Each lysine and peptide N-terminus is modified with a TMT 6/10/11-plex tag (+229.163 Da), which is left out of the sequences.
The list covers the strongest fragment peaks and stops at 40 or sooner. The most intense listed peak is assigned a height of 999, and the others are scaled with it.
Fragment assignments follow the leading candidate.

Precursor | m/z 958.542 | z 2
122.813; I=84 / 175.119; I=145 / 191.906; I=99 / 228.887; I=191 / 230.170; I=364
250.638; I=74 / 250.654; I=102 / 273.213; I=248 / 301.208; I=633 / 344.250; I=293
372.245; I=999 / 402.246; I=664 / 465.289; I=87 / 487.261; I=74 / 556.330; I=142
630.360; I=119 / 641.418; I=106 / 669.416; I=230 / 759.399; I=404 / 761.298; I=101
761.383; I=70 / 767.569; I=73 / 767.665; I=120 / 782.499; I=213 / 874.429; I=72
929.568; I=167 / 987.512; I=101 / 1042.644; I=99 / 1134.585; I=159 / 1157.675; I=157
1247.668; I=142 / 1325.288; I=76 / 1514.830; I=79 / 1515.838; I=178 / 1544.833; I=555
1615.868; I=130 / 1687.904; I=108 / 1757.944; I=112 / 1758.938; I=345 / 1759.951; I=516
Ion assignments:
| m/z | ion |
|---|---|
| 175.119 | y1 |
| 230.170 | tag ion |
| 273.213 | a1 |
| 301.208 | b1 |
| 344.250 | a2 |
| 372.245 | b2 |
| 402.246 | y4 |
| 556.330 | b4 |
| 630.360 | y6 |
| 641.418 | a5 |
| 669.416 | b5 |
| 759.399 | y7 |
| 782.499 | b6 |
| 874.429 | y8 |
| 929.568 | b7 |
| 987.512 | y9 |
| 1042.644 | b8 |
| 1134.585 | y10 |
| 1157.675 | b9 |
| 1247.668 | y11 |
| 1514.830 | b12 |
| 1544.833 | y14 |
| 1615.868 | y15 |
Proposed peptide: AAPSIIFIDEIDAVGR, high
Modified residues: only the fixed ones; Matched intensity: 72%; Cleavages seen: 11 of 15; Protein's organism: Lacticaseibacillus rhamnosus; Measured neutral mass: 1915.069 Da; Residues whose order the peaks leave open: P3-S4, I11-D12, A13-G15

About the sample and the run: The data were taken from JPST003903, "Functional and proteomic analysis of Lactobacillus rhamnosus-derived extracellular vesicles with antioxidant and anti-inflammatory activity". The sample material stems from Lacticaseibacillus rhamnosus. Experimental condition: strain: BS-Pro-8 (KCTC 15876BP); material: bacterial vesicles (extracellular vesicles and cell-derived vesicles, pooled); method: TMT 6-plex, nano-LC C18, Orbitrap Exploris 480; tmt channels: extracellular vesicles and cell-derived vesicles. The sample was digested using trypsin. Acquired with HCD fragmentation.